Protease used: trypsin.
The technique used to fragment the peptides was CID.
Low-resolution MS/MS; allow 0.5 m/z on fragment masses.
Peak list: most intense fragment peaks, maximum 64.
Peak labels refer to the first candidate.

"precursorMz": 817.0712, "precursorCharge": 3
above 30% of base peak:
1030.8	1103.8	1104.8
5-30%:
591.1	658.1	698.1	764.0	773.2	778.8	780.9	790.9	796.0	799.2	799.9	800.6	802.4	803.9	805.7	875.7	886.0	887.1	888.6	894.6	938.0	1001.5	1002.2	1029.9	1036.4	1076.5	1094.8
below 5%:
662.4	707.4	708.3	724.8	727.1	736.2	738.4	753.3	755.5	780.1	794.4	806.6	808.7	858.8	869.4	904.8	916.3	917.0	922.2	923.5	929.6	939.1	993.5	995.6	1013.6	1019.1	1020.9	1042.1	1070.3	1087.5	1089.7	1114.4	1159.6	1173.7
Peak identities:
- y5, 591.1
- y10, 1076.5
- y14(2+), 764.0
- y16(2+), 887.1
- y17(2+), 938.0
- y20(2+), 1103.8
- b9, 1036.4
- y19(2+) or b19(2+), 1029.9
Proposed peptides:
* DQFGQTFVIVTHDEGLASITDR | firm, 99%
Mods: none
Elemental formula: C107H165N29O37
Monoisotopic mass: 2448.1921 Da
Error: -0.1 ppm
Bonds covered: 7 of 21
Taxon: Xylanibacter ruminicola
Residues whose order the peaks leave open: D1-Q2, F3-Q5, F7-V8, V10-H12, D13-A17, S18-R22